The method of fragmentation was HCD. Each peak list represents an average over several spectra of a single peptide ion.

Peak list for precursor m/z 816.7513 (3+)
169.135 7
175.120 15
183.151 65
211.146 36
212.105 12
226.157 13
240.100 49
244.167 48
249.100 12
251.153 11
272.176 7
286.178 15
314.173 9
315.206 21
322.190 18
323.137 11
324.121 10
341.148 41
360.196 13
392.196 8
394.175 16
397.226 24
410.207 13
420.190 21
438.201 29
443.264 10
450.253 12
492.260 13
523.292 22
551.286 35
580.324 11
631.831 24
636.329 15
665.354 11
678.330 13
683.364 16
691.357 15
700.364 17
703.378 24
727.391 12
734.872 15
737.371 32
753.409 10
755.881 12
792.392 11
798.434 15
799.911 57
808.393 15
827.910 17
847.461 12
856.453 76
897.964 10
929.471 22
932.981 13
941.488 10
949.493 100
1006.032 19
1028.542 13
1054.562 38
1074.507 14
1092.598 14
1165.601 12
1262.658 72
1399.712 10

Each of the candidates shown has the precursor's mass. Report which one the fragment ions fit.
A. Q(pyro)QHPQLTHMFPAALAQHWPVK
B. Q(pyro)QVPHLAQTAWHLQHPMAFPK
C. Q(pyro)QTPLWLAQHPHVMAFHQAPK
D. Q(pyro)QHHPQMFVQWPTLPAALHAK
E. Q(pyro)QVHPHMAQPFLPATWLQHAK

C = Q(pyro)QTPLWLAQHPHVMAFHQAPK. How many b and y ions does each candidate match? 4 for A, 2 for B, 23 for C, 1 for D and 1 for E.

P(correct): 0.99
Annotated peaks: 949.493 (y16^2); 856.453 (y15^2); 1262.658 (y11); 183.151 (internal PL-CO); 799.911 (y14^2); 240.100 (b2); 244.167 (y2); 341.148 (b3); 1054.562 (y18^2); 211.146 (internal PL); 551.286 (b5); 737.371 (b6); 438.201 (b4); 631.831 (y11^2); 397.226 (internal PLW); 703.378 (y18^3); 523.292 (a5); 929.471 (y8); 315.206 (y3); 420.190 (b4-H2O); 1006.032 (y17^2); 700.364 (y12^2); 798.434 (y7); 226.157 (y2-H2O); 410.207 (a4); 1028.542 (y9); 1165.601 (y10); 450.253 (internal LAQH); 727.391 (y6); 755.881 (y13-NH3^2); 212.105 (a2); 323.137 (b3-H2O); 580.324 (y5); 324.121 (b3-NH3); 443.264 (y4); 1399.712 (y12)